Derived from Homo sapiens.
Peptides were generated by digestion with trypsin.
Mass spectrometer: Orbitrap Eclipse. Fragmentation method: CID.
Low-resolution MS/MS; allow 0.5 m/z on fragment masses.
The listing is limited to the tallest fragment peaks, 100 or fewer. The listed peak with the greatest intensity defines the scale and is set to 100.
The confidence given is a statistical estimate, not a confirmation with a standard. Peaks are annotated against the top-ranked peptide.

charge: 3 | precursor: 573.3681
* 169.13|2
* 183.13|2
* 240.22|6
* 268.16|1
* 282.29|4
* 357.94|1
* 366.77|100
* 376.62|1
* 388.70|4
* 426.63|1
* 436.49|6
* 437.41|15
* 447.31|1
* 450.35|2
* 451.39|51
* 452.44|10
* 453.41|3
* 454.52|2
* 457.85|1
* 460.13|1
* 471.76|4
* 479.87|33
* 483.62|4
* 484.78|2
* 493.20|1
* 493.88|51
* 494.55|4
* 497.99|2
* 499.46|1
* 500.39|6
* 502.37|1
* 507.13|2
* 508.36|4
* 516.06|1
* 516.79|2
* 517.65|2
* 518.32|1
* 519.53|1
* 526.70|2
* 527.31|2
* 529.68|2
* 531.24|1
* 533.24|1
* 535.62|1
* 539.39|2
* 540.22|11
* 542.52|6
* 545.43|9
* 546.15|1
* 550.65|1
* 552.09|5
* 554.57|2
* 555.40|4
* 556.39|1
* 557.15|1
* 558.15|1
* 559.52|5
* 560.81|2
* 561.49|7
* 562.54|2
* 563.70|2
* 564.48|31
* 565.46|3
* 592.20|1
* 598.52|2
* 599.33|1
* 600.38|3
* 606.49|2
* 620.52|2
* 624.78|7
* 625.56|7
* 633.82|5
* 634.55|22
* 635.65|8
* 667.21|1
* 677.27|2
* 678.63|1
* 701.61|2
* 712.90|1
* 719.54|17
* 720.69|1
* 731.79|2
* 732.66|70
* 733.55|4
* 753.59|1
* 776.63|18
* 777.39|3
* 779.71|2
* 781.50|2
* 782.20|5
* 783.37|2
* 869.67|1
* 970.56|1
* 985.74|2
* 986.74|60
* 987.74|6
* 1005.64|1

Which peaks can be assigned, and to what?
451.39 = y1+ | 564.48 = y2+ | 732.66 = y4+ | 366.77 = y4++ | 500.39 = y7++ | 719.54 = b4+ | 776.63 = b5+ | 437.41 = b6++ | 986.74 = b7+ | 493.88 = b7++ | 542.52 = b8++ | 634.55 = b10++ | 452.44 = y1+ M+1 | 565.46 = y2+ M+1 | 720.69 = b4+ M+1 | 733.55 = y4+ M+1 | 987.74 = b7+ M+1

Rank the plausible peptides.
- (tmtpro)-IMGIGPIPAIK(tmtpro): 99%

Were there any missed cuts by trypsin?
Zero.

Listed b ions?
b4, b5, b6, b7, b8 and b10.

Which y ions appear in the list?
y1, y2, y4 and y7.